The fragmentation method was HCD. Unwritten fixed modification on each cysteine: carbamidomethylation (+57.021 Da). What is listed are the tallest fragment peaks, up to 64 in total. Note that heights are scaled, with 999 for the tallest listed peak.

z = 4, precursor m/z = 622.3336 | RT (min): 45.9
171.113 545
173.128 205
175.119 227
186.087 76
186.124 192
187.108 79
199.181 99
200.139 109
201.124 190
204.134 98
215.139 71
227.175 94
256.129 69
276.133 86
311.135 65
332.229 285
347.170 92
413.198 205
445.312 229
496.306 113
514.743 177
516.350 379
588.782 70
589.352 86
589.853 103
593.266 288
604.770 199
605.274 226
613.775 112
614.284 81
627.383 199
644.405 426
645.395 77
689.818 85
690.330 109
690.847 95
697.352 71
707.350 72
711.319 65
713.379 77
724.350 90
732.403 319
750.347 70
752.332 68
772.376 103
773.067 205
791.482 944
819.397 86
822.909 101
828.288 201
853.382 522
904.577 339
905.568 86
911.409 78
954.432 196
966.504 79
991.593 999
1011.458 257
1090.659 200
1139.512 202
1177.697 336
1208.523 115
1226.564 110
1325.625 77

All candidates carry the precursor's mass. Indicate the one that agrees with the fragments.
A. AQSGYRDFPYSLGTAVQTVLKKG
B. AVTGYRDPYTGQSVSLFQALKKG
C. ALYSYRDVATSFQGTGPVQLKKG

B, peptide AVTGYRDPYTGQSVSLFQALKKG.

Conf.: confident, 99%
Explained peaks: 204.13 [y2]; 332.23 [y3]; 445.31 [y4]; 516.35 [y5]; 644.41 [y6]; 791.48 [y7]; 991.59 [y9]; 496.31 [y9(2+)]; 1090.66 [y10]; 1177.70 [y11]; 589.35 [y11(2+)]; 732.40 [y14(2+)]; 171.11 [b2]; 186.12 [y2-18]; 187.11 [y2-17]; 627.38 [y6-17]; 689.82 [b13-18(2+)]; 173.13 [int(VT-28)]; 186.09 [int(GQ)]; 201.12 [int(VT)]; 276.13 [int(FQ)]; 347.17 [int(FQA)]; 589.85 [y11(2+) 13C]